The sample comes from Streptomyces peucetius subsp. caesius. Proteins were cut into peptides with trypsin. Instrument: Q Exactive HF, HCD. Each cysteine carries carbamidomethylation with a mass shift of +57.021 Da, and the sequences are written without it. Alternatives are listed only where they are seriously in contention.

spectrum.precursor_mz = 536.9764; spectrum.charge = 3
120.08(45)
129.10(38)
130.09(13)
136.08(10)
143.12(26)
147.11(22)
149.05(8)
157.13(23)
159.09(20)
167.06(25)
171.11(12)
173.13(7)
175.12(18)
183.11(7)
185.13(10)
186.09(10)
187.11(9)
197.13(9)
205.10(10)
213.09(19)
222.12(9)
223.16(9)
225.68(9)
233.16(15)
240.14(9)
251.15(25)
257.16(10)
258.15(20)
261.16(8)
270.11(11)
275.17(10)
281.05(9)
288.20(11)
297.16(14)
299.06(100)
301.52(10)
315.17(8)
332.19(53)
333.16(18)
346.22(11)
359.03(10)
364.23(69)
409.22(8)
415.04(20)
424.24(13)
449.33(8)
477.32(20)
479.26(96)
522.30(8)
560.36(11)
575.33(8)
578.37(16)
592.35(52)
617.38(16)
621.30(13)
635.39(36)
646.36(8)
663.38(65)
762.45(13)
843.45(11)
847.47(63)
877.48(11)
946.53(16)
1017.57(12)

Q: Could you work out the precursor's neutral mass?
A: A neutral mass of 1607.907 Da follows from (m/z − 1.00728) × 3.

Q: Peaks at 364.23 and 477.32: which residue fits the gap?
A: Gap: 113.09 | Match: leucine or isoleucine (L/I) | Residue mass: 113.08

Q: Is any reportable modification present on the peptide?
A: Negative.

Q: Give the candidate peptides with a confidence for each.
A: LLHLTGPDVALFGQK
Assignment confidence: firm, 99%
Close rivals: none

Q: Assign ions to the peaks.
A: y4 = 479.26 | b3 = 364.23 | y6 = 663.38 | b8 = 847.47 | y3 = 332.19 | y5 = 592.35 | immonium F = 120.08 | y1-18 = 129.10 | b6 = 635.39 | int(VA-28) = 143.12 | int(LH) = 251.15 | int(AL-28) = 157.13 | y1 = 147.11 | y2-17 = 258.15 | b4 = 477.32 | int(PD) = 213.09 | int(FGQ) = 333.16 | b5 = 578.37 | b6-18 = 617.38 | b9 = 946.53 | int(LF-28) = 233.16 | b8^2 = 424.24 | y7 = 762.45 | y1-17 = 130.09 | int(VA) = 171.11 | b10 = 1017.57 | y8 = 877.48 | int(GPD) = 270.11 | b5-18 = 560.36 | b3-18 = 346.22 | int(FG) = 205.10 | y2-18 = 257.16 | y2 = 275.17 | int(AL) = 185.13 | int(GQ) = 186.09 | int(LH-28) = 223.16 | y4^2 = 240.14 | int(LF) = 261.16 | a4 = 449.33 | y3-17 = 315.17 | y6-17 = 646.36

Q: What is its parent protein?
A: Pantothenate synthetase (panC, A0ABY6I9I8), residues 142 to 156.

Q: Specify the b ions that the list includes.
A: b3, b4, b5, b6, b8, b9 and b10.